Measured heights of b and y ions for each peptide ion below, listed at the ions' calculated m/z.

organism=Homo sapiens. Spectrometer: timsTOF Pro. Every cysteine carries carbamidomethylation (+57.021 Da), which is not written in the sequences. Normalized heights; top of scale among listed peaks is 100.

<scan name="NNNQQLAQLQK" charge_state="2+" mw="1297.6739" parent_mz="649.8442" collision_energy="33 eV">
<m_z>388.255 471.195 516.314 587.351 700.435 712.337 828.494 956.552 1070.595</m_z>
<i>92 100 78 52 75 79 19 39 53</i>
<ann>"y3" "b4" "y4" "y5" "y6" "b6" "y7" "y8" "y9"</ann>
</scan>

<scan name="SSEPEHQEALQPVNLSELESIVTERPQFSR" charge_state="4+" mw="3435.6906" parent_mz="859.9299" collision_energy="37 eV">
<m_z>304.114 498.207 510.765 554.749 618.778 724.878 773.860 781.420 795.327 830.402 845.942 889.458 924.369 938.440 946.000 994.982 995.406 1003.021 1052.555 1059.503 1101.082 1108.491 1165.111 1236.549</m_z>
<i>21 27 45 30 44 4 24 29 58 32 11 61 33 33 31 26 41 100 24 19 55 9 28 38</i>
<ann>"b3" "b9(2+)" "y8(2+)" "b10(2+)" "b11(2+)" "y12(2+)" "b14(2+)" "y13(2+)" "b7" "b15(2+)" "y14(2+)" "y15(2+)" "b8" "b17(2+)" "y16(2+)" "b18(2+)" "b9" "y17(2+)" "y18(2+)" "b19(2+)" "y19(2+)" "b10" "y20(2+)" "b11"</ann>
</scan>

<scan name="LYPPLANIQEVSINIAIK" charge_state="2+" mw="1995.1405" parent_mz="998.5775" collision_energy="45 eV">
<m_z>277.155 331.234 374.207 444.318 558.361 584.344 655.381 671.445 758.477 769.424 857.545 882.508 1114.647 1525.895 1622.948</m_z>
<i>79 37 58 38 51 36 69 33 100 15 6 41 43 67 38</i>
<ann>"b2" "y3" "b3" "y4" "y5" "b5" "b6" "y6" "y7" "b7" "y8" "b8" "y10" "y14" "y15"</ann>
</scan>

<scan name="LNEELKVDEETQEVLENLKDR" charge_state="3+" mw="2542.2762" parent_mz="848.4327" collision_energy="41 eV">
<m_z>228.134 290.146 357.177 387.709 418.241 444.251 486.219 493.785 531.325 558.306 599.304 600.293 622.336 645.368 650.817 672.859 714.846 727.398 737.381 774.410 779.368 801.902 826.467 859.416 887.495 908.950 941.494 949.965 972.997 986.563 1006.987 1029.539 1070.536 1094.061 1115.605 1127.576 1158.582 1185.090 1199.579 1215.603 1243.664 1300.627 1557.728</m_z>
<i>23 20 17 23 21 3 19 23 28 32 28 22 32 53 57 34 57 24 30 89 32 24 23 43 100 57 19 27 48 65 28 39 32 36 25 18 31 32 10 19 16 21 16</i>
<ann>"b2" "y2" "b3" "y6(2+)" "y3" "y7(2+)" "b4" "y8(2+)" "y4" "y9(2+)" "b5" "b10(2+)" "y10(2+)" "y5" "b11(2+)" "y11(2+)" "b12(2+)" "b6" "y12(2+)" "y6" "b13(2+)" "y13(2+)" "b7" "y14(2+)" "y7" "y15(2+)" "b8" "b16(2+)" "y16(2+)" "y8" "b17(2+)" "y17(2+)" "b9" "y18(2+)" "y9" "b19(2+)" "y19(2+)" "b20(2+)" "b10" "y20(2+)" "y10" "b11" "b13"</ann>
</scan>